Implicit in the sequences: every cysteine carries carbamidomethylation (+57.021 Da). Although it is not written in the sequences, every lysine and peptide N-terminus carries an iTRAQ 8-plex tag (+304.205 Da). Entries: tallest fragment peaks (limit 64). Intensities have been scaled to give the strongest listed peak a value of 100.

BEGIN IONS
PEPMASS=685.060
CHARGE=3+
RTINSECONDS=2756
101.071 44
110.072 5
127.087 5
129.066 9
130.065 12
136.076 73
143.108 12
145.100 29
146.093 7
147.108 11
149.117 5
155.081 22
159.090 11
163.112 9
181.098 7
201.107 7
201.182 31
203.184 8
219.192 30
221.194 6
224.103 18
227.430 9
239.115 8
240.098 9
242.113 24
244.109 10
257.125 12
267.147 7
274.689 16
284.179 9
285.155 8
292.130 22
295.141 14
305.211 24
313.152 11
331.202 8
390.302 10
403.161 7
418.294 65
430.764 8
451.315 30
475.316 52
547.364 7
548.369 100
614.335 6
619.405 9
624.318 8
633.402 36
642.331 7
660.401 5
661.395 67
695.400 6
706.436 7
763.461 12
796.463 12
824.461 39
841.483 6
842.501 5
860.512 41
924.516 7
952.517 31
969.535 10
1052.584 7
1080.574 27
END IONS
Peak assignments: 101.071 imm Q, 127.087 internal PG-CO, 136.076 imm Y, 155.081 internal PG, 159.090 imm W, 224.103 internal PGS-H2O, 242.113 internal PGS, 257.125 internal QQ, 274.689 y(2)++, 292.130 internal YQ, 305.211 tag ion, 313.152 internal PGSA, 430.764 y(6)++, 451.315 y(1)+, 475.316 b(2)+, 548.369 y(2)+, 619.405 y(3)+, 633.402 a(3)+, 661.395 b(3)+, 706.436 y(4)+, 763.461 y(5)+, 796.463 a(4)+, 824.461 b(4)+, 842.501 y(6)-H2O+, 860.512 y(6)+, 924.516 a(5)+, 952.517 b(5)+, 1052.584 a(6)+, 1080.574 b(6)+
First choice: VAWYQQLPGSAPK
Confidence: very high
Matched intensity: 65%
Cleavages seen: 11 of 12
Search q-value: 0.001
Organism: Capra hircus
Precursor neutral mass: 2052.158 Da
Termini: one end was not made by the enzyme
Residues whose order the peaks leave open: V1-A2

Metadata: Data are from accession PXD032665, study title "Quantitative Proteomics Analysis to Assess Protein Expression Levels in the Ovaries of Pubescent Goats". Sample from Capra hircus. Enzymatic digestion was performed using trypsin. MS/MS acquired on Q Exactive HF.